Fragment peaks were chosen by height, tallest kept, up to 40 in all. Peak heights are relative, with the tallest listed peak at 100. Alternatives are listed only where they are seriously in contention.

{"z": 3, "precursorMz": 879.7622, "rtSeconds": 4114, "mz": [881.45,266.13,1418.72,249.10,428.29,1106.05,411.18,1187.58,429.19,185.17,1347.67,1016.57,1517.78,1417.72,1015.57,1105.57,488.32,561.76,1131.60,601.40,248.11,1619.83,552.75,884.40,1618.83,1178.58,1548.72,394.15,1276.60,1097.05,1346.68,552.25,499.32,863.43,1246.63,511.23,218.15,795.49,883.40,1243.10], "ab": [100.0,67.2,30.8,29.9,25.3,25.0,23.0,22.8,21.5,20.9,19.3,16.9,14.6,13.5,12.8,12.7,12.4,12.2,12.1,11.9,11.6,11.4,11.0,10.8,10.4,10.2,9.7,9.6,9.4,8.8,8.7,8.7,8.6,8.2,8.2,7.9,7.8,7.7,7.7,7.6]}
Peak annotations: 266.13: b2 | 249.10: b2-NH3 | 411.18: b3-H2O | 429.19: b3 | 1417.72: y12 | 1015.57: y8 | 488.32: y4 | 601.40: y5 | 248.11: b2-H2O | 552.75: b9-NH3++ | 1346.68: y11 | 552.25: b9-H2O++ | 795.49: y6 | 883.40: b7
What it could be: {"HQYPVEEHTVATDDGYH(cam)LTVLR": "40%"}

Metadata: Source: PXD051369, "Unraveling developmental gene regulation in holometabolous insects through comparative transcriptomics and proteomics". The specimen is from Bombyx mori. Recorded for this sample: material: whole animal; time: egg, freshly laid (white); stage: egg. The sample was digested using trypsin. Spectra from Orbitrap Exploris 480, fragmentation method HCD.